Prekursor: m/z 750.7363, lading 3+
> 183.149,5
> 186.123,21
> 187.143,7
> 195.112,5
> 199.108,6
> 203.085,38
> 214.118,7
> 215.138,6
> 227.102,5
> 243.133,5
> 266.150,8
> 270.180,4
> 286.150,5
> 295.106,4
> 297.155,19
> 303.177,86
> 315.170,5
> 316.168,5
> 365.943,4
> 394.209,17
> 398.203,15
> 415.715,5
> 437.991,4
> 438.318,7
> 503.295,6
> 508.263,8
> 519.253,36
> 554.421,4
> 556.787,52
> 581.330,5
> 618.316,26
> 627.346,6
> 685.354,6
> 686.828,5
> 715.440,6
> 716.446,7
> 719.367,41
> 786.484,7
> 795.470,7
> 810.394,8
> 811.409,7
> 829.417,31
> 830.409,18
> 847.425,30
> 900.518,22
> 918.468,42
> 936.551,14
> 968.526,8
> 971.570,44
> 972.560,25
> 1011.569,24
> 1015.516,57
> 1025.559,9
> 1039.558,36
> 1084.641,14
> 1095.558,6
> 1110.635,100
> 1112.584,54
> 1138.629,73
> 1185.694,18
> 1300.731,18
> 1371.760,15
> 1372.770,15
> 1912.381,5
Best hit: MAIELDRPLVPPAQTVTDGAR
ID confidence: confident
Close rivals: none
Precursor error: +1.5 ppm | Matched intensity: 70% | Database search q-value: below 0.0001 | Protein: Uncharacterized protein (LMXM_13_1050, E9APC9) | Position in protein: 67-87 | Precursor neutral mass: 2249.187 Da | Order not fixed by the main ion series: M1-A2, E4-R7, P8-L9, T17-D18, G19-R21
Peak assignments: 195.112 [int(PP)] | 203.085 [b(2)] | 215.138 [int(IE-CO)] | 243.133 [int(IE)] | 266.150 [int(PPA)] | 286.150 [y(3)-NH3] | 297.155 [int(PAQ)] | 303.177 [y(3)] | 316.168 [b(3)] | 394.209 [int(PPAQ)] | 398.203 [int(PAQT)] | 508.263 [y(10)^2] | 519.253 [y(5)] | 556.787 [y(11)^2] | 618.316 [y(6)] | 719.367 [y(7)] | 811.409 [b(7)-H2O] | 829.417 [b(7)] | 830.409 [y(8)-NH3] | 847.425 [y(8)] | 918.468 [y(9)] | 1011.569 [a(9)] | 1015.516 [y(10)] | 1039.558 [b(9)] | 1095.558 [y(11)-NH3] | 1110.635 [a(10)] | 1112.584 [y(11)] | 1138.629 [b(10)]
Probably mixed in: KADTLANALVQLSR (2+), giving 503.295 [y(4)] | 715.440 [y(6)] | 786.484 [y(7)] | 1084.641 [y(10)] | 1185.694 [y(11)] | 1371.760 [y(13)]

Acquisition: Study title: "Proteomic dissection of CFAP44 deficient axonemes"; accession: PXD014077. The material is from Leishmania mexicana MHOM/GT/2001/U1103. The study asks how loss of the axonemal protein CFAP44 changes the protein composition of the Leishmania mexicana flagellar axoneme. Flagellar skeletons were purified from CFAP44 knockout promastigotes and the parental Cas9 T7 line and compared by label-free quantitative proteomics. Recorded for this sample: strain: MHOM/GT/2001/U1103 Cas9 T7; material: flagellar skeletons (axonemes) of promastigotes; genotype: parental (Cas9 T7); extract: detergent- and salt-insoluble flagellar skeleton fraction. The protease used was trypsin. MS2 spectra: HCD, acquired on Q Exactive.